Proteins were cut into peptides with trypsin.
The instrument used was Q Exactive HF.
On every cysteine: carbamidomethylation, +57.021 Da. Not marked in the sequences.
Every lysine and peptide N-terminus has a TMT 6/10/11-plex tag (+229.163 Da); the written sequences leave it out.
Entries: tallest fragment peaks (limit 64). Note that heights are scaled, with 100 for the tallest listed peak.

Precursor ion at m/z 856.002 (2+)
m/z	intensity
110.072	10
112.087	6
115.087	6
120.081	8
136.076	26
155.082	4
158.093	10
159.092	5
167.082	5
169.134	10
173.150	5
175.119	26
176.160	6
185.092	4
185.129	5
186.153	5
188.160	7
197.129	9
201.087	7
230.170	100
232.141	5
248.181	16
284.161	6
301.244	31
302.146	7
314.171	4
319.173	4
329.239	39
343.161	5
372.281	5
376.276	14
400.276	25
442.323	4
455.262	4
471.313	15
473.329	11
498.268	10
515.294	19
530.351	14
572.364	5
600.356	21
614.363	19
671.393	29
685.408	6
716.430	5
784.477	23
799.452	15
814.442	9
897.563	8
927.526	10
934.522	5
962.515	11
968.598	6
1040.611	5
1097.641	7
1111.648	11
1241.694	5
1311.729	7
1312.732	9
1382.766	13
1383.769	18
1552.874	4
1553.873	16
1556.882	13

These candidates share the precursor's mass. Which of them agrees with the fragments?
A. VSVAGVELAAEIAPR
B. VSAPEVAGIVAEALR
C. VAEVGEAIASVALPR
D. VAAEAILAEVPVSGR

Result: D, VAAEAILAEVPVSGR. Compare the matched b and y ions: 3 for A, 3 for B, 8 for C and 20 for D.

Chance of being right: 99%
Peaks accounted for: R-NH3 immonium at 112.087 | y1-NH3 at 158.093 | internal-VP-CO at 169.134 | y1 at 175.119 | internal-AI at 185.129 | internal-VP at 197.129 | internal-AE at 201.087 | intact tag at 230.170 | y2 at 232.141 | internal-PVS at 284.161 | a1 at 301.244 | y3-NH3 at 302.146 | internal-EAI at 314.171 | y3 at 319.173 | b1 at 329.239 | internal-AAEA at 343.161 | a2 at 372.281 | b2 at 400.276 | y9-H2O²⁺ at 455.262 | b3 at 471.313 | y5-NH3 at 498.268 | y5 at 515.294 | a4 at 572.364 | b4 at 600.356 | y6 at 614.363 | b5 at 671.393 | b6 at 784.477 | y8 at 814.442 | b7 at 897.563 | y9 at 927.526 | b8 at 968.598 | y10 at 1040.611 | b9 at 1097.641 | y11 at 1111.648 | y13 at 1311.729 | y13 M+1 at 1312.732 | y14 at 1382.766 | y14 M+1 at 1383.769